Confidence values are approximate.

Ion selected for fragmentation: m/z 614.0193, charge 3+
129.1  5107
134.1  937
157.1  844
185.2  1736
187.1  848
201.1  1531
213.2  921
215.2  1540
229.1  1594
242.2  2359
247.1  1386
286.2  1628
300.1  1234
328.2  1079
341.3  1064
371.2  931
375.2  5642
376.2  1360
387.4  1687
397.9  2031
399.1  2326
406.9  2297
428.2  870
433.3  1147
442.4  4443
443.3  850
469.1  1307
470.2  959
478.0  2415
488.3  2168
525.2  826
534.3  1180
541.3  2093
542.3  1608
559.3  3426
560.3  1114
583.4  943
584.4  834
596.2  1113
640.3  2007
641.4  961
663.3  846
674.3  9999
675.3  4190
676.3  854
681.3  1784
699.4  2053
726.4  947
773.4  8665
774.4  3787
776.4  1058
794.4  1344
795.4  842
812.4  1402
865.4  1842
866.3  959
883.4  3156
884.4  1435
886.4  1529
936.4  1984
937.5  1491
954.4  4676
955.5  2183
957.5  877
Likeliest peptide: EVIQQTLAAIVDAIKLD
P(correct): 0.99
Modifications: none
Formula: C82H142N20O27
Calculated mass: 1839.0353 Da
Mass error: +0.4 ppm
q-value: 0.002
Protein match: Ankyrin repeat domain-containing protein 11 (Ankrd11, E9Q4F7)
Observed mass: 1839.036 Da
Peptide ends: one end was not made by the enzyme
Order not shown by the fragments: E1-T6
Interpreted peaks:
  134.1 y1
  201.1 a2
  229.1 b2 or y2-H2O
  247.1 y2
  375.2 y3
  376.2 y3 13C
  387.4 y7++
  433.3 b8-H2O++
  442.4 b8++
  478.0 b9++
  488.3 y4
  534.3 b10++
  541.3 y5-H2O
  559.3 y5
  560.3 y5 13C
  674.3 y6
  675.3 y6 13C
  681.3 b6-H2O
  699.4 b6
  773.4 y7
  774.4 y7 13C
  794.4 b7-H2O
  812.4 b7
  865.4 b8-H2O
  866.3 b8-H2O 13C
  883.4 b8
  884.4 b8 13C
  886.4 y8
  954.4 b9
  955.5 b9 13C
  957.5 y9

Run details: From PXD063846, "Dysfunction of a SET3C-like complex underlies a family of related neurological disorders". The sample derives from Mus musculus. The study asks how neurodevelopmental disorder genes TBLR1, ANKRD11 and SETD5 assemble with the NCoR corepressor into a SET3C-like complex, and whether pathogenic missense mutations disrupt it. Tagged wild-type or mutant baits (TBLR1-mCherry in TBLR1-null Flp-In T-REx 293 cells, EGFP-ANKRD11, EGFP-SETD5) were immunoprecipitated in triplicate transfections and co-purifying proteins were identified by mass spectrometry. Sample conditions: material: cells; treatment: bait: wild-type EGFP-ANKRD11. The protease used was trypsin. Fragmentation mode: HCD. Fragment m/z values are accurate only to about 0.5.